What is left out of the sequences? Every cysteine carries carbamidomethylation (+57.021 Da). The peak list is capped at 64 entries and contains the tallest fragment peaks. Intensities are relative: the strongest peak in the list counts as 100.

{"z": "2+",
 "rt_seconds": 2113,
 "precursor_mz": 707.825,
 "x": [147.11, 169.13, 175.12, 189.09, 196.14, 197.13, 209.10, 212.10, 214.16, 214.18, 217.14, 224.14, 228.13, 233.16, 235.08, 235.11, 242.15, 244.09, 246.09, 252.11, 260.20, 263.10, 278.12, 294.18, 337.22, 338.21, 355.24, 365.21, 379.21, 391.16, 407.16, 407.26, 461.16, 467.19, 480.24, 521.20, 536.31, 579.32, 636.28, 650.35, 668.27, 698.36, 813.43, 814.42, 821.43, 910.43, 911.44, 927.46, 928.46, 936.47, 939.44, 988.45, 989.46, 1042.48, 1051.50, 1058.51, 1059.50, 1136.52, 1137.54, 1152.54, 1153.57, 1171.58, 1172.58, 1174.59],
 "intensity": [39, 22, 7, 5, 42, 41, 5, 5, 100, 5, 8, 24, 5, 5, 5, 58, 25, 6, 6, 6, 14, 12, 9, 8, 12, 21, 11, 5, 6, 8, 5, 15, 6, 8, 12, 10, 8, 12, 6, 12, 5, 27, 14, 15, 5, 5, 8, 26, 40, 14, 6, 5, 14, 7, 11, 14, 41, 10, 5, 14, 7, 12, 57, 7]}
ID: DFTDDEIVDAFK - 99%
Mods: none
Matched intensity: 19%
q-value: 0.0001
What each peak is: 147.11 is y1, 294.18 is y2, 365.21 is y3, 480.24 is y4, 579.32 is y5, 821.43 is y7, 936.47 is y8, 1051.50 is y9, 1152.54 is y10, 263.10 is b2, 235.11 is a2

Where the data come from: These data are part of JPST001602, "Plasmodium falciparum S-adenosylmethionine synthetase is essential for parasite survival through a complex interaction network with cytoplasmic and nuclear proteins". Sample conditions: organism: Plasmodium falciparum; strain: NF54; extract: streptavidin pull-down of biotinylated proteins; method: nanoLC-MS/MS Orbitrap Exploris 480 DDA positive mode. Enzymatic digestion was performed using trypsin. How were the ions fragmented? By HCD.